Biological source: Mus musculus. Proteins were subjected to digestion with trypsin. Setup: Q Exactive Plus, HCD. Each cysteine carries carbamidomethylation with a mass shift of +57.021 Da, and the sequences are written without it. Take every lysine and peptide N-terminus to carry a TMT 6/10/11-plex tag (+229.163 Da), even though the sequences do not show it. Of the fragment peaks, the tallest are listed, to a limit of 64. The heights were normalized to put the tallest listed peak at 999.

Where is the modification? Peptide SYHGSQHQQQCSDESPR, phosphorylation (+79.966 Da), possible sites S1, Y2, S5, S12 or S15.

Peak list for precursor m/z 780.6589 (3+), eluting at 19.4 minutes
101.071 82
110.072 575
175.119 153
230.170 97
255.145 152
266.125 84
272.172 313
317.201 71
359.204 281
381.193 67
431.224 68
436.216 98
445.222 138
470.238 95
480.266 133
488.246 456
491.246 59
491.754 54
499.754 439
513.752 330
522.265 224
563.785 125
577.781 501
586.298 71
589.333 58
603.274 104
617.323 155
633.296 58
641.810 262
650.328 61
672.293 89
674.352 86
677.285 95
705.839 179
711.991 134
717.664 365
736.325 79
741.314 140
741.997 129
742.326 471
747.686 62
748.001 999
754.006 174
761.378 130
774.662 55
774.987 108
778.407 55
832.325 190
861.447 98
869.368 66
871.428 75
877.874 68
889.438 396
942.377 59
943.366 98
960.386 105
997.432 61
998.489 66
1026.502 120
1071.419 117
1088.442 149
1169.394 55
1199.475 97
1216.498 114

S12, not S15, is consistent with y3 at 359.204, y4 at 488.246 and y5 at 603.274. There is a fit between b7++ at 513.752, b8++ at 577.781 and b6 at 889.438 and S12, and none between b7++ at 513.752, b8++ at 577.781 and b6 at 889.438 and S5. ion(s): b7++ at 513.752, b8++ at 577.781 and b6 at 889.438 | fits: S12 | does not fit: Y2. S12 is the modified position, so the peptide reads SYHGSQHQQQCS[Phospho]DESPR.

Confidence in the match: high, 99%
Annotation:
101.071	imm(Q)
110.072	imm(H)
175.119	y1
230.170	intact tag
255.145	y2-NH3
266.125	int QH
272.172	y2
317.201	b1
359.204	y3
381.193	b5++
436.216	b6-H2O++
445.222	b6++
470.238	y4-H2O
480.266	b2
488.246	y4
513.752	b7++
577.781	b8++
589.333	a3
603.274	y5
617.323	b3
633.296	b9-NH3++
641.810	b9++
672.293	y6-H3PO4
674.352	b4
677.285	y11-H3PO4++
705.839	b10++
741.314	y12-H3PO4++
748.001	precursor-H3PO4+++
761.378	b5
774.662	precursor-H2O+++
774.987	precursor-NH3+++
832.325	y7-H3PO4
861.447	a6
871.428	b6-H2O
877.874	b13-H3PO4++
889.438	b6
960.386	y8-H3PO4
1026.502	b7
1088.442	y9-H3PO4
1169.394	y9-NH3
1216.498	y10-H3PO4